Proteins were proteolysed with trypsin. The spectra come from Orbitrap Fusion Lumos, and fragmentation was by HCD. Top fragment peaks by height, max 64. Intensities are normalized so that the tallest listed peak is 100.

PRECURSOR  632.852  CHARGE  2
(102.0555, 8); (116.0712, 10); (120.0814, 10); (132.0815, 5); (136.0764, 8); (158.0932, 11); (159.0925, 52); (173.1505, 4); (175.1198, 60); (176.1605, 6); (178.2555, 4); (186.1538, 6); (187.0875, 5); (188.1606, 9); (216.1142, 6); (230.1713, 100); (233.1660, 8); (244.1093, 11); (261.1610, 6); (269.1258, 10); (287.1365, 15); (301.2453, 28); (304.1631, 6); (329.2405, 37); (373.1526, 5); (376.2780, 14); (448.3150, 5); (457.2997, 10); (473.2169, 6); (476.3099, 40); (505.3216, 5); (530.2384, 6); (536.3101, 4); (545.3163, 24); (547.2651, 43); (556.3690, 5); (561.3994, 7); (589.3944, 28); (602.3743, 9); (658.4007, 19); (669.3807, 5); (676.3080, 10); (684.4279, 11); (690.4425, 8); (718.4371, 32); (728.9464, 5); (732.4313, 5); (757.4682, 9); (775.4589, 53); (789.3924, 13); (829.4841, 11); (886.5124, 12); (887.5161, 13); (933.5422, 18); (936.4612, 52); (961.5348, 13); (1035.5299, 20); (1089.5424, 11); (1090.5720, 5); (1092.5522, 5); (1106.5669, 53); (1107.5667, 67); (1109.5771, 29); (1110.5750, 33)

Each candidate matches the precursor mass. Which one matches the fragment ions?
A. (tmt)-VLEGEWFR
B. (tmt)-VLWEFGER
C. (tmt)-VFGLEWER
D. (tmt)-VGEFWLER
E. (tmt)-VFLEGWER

E fits best. Matched b and y ions by option: 4 for A, 6 for B, 9 for C, 6 for D and 12 for E.

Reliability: 0.99
Fragment ions:
- imm. E, 102.0555
- imm. F, 120.0814
- y(1)-NH3, 158.0932
- imm. W, 159.0925
- y(1), 175.1198
- int(GW-CO), 216.1142
- cleaved tag, 230.1713
- int(FL-CO), 233.1660
- int(GW), 244.1093
- int(FL), 261.1610
- y(2)-NH3, 287.1365
- a(1), 301.2453
- y(2), 304.1631
- b(1), 329.2405
- int(EGW), 373.1526
- a(2), 448.3150
- y(3)-NH3, 473.2169
- b(2), 476.3099
- y(4)-NH3, 530.2384
- y(4), 547.2651
- a(3), 561.3994
- b(3), 589.3944
- y(5), 676.3080
- a(4), 690.4425
- b(4), 718.4371
- b(5), 775.4589
- y(6), 789.3924
- a(6), 933.5422
- y(7), 936.4612
- b(6), 961.5348